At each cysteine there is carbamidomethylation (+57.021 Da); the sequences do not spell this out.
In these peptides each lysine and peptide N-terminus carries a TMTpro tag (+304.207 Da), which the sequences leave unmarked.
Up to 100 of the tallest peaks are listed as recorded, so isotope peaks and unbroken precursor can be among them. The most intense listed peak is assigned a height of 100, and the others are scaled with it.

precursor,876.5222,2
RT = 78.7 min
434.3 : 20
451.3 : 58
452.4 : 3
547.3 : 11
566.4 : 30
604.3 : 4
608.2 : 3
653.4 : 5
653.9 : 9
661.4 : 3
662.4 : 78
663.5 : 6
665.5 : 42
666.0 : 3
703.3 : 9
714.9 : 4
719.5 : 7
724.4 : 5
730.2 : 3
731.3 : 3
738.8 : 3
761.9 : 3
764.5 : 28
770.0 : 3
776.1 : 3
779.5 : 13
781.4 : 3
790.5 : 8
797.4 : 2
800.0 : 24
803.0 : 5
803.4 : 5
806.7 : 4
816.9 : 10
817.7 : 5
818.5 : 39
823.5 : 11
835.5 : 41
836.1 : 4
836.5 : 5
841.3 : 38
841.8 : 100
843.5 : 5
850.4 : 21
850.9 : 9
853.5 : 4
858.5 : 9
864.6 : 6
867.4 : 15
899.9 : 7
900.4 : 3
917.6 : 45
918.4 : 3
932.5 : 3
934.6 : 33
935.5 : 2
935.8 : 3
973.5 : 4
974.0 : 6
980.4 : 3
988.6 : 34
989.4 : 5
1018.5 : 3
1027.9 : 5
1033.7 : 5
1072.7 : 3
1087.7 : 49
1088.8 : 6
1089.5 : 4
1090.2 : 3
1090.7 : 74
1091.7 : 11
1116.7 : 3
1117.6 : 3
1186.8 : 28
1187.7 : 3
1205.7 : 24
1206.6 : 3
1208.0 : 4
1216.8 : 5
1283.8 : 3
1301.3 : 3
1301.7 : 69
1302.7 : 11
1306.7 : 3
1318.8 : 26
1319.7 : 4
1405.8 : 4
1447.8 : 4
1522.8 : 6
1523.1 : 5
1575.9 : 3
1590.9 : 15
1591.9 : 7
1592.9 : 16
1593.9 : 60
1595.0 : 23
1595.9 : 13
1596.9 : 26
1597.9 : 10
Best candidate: EIDGVVAVVDK
Estimated probability: 99%
Also possible: none
PTMs: only the fixed ones | Formula: C66[13C]14H136N14[15N]4O24 | Theoretical neutral mass: 1751.0326 Da | Cleavages seen: 10 of 10 | Residues whose order the peaks leave open: none
Peak identities: 662.4 [b3]; 1090.7 [y8]; 1301.7 [b10]; 451.3 [y1]; 1087.7 [b8]; 917.6 [b6]; 665.5 [y3]; 835.5 [y5]; 818.5 [b5]; 988.6 [b7]; 934.6 [y6]; 566.4 [y2]; 764.5 [y4]; 1186.8 [b9]; 1318.8 [y10]; 1205.7 [y9]; 434.3 [b1]; 867.4 [prec-H2O^2]; 547.3 [b2]; 1091.7 [y8 13C]; 1302.7 [b10 13C]; 790.5 [a5]; 719.5 [b4]; 1088.8 [b8 13C]; 663.5 [b3 13C]; 1033.7 [y7]; 989.4 [b7 13C]; 1319.7 [y10 13C]; 1072.7 [y8-H2O]; 1283.8 [b10-H2O]; 452.4 [y1 13C]; 1206.6 [y9 13C]; 918.4 [b6 13C]; 935.5 [y6 13C]

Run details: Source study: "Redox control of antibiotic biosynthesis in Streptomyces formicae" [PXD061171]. The sample is from Streptomyces formicae. Conditions of this sample: material: whole-cell biomass; medium: SFM agar; time: 5 days growth. The proteins were cleaved with trypsin. Which instrument and fragmentation? Orbitrap Eclipse and CID. Fragment m/z values are accurate only to about 0.5.